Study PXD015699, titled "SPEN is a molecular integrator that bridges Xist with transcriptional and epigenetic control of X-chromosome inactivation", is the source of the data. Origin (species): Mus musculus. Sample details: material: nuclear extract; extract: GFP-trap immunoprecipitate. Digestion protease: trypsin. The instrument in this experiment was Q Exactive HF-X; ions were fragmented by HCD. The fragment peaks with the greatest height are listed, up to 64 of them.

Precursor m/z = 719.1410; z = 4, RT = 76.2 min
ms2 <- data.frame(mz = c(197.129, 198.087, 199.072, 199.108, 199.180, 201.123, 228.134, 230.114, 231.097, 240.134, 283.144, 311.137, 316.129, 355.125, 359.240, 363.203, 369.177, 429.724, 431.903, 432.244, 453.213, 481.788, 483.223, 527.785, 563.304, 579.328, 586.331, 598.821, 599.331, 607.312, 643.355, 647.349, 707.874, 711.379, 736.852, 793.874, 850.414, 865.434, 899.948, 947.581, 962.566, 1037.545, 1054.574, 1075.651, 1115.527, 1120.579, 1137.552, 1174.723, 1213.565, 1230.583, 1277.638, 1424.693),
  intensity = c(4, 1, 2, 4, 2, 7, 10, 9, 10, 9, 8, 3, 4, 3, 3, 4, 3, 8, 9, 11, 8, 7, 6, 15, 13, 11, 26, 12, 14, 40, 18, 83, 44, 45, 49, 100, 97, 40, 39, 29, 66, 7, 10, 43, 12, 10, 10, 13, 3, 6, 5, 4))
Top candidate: ISAIHILDVLVLNGSDVREQHFNQR - probable, 90%
PTMs: none
Chemical formula: C126H205N39O38
Precursor error: +1.4 ppm
Explained intensity: 47%
Backbone bonds with an ion: 7 of 24
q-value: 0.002
Source protein: Cap-specific mRNA (nucleoside-2'-O-)-methyltransferase 1 (Cmtr1, Q9DBC3)
Neutral mass: 2872.535 Da
Stretches of unproven order: I1-S2, A3-V9, G14-D16, V17-R25
Labelled peaks:
y9++	607.31
y12++	736.85
y13++	793.87
y14++	850.41
y15++	899.95
b2	201.12
b9	962.57
b9++	481.79
b10	1075.65
b11	1174.72
int(LN)	228.13